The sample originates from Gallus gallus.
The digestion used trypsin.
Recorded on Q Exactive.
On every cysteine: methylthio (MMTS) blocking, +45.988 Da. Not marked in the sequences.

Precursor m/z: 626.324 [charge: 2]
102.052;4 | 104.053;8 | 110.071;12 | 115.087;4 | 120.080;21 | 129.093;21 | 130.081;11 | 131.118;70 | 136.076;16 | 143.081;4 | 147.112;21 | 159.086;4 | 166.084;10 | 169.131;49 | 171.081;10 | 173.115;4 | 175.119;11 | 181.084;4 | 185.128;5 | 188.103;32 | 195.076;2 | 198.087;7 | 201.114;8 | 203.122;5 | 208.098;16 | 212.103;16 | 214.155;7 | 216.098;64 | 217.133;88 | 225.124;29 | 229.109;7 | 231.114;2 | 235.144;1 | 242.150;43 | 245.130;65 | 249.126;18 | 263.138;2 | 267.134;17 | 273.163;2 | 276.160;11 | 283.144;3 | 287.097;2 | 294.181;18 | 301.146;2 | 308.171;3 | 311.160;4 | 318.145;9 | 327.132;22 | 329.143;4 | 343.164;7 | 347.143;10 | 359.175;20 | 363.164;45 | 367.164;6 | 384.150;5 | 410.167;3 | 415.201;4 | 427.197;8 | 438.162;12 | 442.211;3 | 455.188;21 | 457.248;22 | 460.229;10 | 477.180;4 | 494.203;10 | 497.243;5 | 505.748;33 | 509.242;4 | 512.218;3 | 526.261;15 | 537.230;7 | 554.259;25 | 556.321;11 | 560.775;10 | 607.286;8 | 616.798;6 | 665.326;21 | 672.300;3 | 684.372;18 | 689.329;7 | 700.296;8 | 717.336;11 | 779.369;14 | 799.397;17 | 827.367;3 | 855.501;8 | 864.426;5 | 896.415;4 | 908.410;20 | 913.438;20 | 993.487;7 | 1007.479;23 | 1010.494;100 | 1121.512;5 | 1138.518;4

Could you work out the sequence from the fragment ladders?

Precursor (2+) at m/z 626.324: neutral mass 1250.633 Da.

From a start of water plus a proton (19.018), the y ions read from the C-terminal end:
y1 147.112: +128.094 = K
y2 294.181: +147.069 = F
y3 457.248: +163.067 = Y
y4 556.321: +99.073 = V
y? 684.372: +128.051 = tentatively Q, or A + G, order unknown
y? 799.397: +115.025 = D
y? 913.438: +114.041 = N
y? 1010.494: +97.056 = P
Intact peptide (MH+) less the final y ion: 241.15 = tentatively L/I + Q, order unknown

Combined: <gap 241.15>PND<gap 128.051>VYFK. These steps give only the mass of each gap.

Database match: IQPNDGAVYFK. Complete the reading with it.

IQ accounts for the 241.15 gap (calc. 241.143).
GA accounts for the 128.051 gap (calc. 128.059).
The peptide's calculated mass is 1250.630 Da.

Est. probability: 99%
Explained peaks:
120.08: imm. F
136.08: imm. Y
147.11: y1
214.16: a2
225.12: b2-NH3
242.15: b2
287.10: internal-NDG
294.18: y2
327.13: internal-PND
343.16: internal-DGAV
384.15: internal-PNDG
455.19: internal-QPND
457.25: y3
497.24: y9-NH3++
505.75: y9++
554.26: internal-PNDGAV
556.32: y4
560.78: y10-H2O++
607.29: b6-H2O
684.37: y6
799.40: y7
896.42: y8-NH3
913.44: y8
1010.49: y9
1121.51: y10-NH3
Looks chimeric with: LMVENPYETR [z=2] - y1 175.12, b2 245.13, y5 665.33, y6 779.37, y7 908.41, y8 1007.48, y9 1138.52